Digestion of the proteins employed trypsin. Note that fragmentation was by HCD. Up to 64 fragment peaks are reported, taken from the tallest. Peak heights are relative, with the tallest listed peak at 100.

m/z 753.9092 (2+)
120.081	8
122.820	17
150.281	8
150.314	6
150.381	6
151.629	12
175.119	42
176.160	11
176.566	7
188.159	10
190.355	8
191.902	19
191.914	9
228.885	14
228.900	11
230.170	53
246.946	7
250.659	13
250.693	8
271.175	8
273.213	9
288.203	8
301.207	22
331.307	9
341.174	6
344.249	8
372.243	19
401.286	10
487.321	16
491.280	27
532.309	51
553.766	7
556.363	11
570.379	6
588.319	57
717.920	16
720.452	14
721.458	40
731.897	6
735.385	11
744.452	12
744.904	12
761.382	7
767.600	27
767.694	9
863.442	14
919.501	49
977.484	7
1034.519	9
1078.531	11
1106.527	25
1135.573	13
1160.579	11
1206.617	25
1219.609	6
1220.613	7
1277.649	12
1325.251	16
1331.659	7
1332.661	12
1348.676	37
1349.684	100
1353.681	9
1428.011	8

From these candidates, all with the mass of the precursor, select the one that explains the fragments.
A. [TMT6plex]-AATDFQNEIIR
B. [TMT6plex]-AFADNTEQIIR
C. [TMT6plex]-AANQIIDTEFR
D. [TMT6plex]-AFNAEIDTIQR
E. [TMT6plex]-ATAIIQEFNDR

Final answer: A, [TMT6plex]-AATDFQNEIIR. Matched fragment ions of the b and y series: 15 for A, 7 for B, 5 for C, 3 for D and 4 for E.

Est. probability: 99%
Marked peaks:
- 120.08: immonium F
- 175.12: y1
- 230.17: tag ion
- 271.18: y2-NH3
- 273.21: a1
- 288.20: y2
- 301.21: b1
- 344.25: a2
- 372.24: b2
- 401.29: y3
- 588.32: b4
- 735.39: b5
- 744.90: precursor-H2O++
- 863.44: b6
- 919.50: y7
- 977.48: b7
- 1034.52: y8
- 1078.53: a8
- 1106.53: b8
- 1135.57: y9
- 1206.62: y10
- 1219.61: b9
- 1220.61: b9 iso1